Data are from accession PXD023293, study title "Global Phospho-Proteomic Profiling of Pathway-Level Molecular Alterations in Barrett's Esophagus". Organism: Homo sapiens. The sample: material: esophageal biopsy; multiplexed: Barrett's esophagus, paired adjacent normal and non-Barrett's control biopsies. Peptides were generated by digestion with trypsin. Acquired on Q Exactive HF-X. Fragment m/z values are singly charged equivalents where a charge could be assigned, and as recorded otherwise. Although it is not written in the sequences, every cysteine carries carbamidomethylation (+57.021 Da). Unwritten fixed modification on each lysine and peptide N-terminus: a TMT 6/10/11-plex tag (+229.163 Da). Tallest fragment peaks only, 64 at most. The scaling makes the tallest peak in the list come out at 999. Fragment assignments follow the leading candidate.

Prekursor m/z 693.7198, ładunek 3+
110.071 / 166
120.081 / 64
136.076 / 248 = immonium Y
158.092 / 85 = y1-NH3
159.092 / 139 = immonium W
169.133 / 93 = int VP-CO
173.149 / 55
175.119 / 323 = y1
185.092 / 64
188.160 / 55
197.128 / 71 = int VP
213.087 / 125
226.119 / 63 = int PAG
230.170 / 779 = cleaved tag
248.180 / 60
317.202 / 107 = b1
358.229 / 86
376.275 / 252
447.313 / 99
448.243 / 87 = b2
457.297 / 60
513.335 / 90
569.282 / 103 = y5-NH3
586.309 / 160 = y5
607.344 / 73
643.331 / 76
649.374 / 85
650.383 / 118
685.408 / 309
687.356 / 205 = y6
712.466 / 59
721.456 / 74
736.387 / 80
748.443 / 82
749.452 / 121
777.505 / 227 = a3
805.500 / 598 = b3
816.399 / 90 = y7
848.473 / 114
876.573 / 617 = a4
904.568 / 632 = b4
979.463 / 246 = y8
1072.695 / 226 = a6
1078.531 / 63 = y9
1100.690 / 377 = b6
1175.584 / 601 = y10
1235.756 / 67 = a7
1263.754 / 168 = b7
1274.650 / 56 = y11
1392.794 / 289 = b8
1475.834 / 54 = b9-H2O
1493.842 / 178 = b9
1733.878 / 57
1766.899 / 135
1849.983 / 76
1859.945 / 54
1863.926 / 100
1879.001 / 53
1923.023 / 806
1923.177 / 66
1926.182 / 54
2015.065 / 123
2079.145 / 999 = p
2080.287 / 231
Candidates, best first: {"SMKVPVYETPAGWR": "99%"}
Chemical formula: C90[13C]8H153N21[15N]2O24S; Calculated monoisotopic mass: 2078.1389 Da; Mass error: -0.6 ppm; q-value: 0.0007